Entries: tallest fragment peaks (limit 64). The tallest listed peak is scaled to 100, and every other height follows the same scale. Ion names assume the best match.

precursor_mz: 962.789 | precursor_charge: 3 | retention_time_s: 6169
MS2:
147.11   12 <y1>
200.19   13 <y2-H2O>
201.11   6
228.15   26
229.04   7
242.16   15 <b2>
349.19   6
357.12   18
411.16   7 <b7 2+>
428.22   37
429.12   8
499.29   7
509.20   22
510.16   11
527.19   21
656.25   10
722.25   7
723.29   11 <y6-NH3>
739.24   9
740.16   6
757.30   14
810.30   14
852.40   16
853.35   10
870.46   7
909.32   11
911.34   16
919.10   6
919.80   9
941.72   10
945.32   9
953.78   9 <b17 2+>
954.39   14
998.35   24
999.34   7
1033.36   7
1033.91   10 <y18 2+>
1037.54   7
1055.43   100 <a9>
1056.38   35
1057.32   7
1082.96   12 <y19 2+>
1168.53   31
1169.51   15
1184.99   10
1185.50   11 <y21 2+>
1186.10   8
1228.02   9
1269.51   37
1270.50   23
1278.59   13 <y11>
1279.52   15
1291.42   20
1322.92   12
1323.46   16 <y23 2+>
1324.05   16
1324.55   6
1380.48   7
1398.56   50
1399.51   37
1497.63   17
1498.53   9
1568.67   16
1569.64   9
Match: LQEM[+15.9949]GFVDM[+15.9949]GPENKPLSLQETYEAK
Assignment confidence: strong, 90%
Elemental formula: C125H196N30O44S2 | Calculated mass: 2885.3463 Da | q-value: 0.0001 | Organism: Mus musculus | Residues the ladder does not order: L1-Q2, E3-M4, G5-F6, D8-K14, P15-S17, L18-A24

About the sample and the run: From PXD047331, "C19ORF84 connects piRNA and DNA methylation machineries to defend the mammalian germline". The biological source of the sample is Mus musculus. The study examines how the piRNA pathway directs DNA methylation of young transposons in the male mouse germline, identifying C19ORF84 as a partner of SPOCD1 that links it to the de novo methylation machinery. Immunoprecipitation-mass spectrometry of tagged germline proteins was used to define interactors; this run is an HA-tagged DNMT3L pull-down. Peptides were produced with trypsin as the protease. The instrument was Orbitrap Fusion Lumos, and the fragmentation method was HCD. The fragment scans are low resolution (about ±0.5 m/z).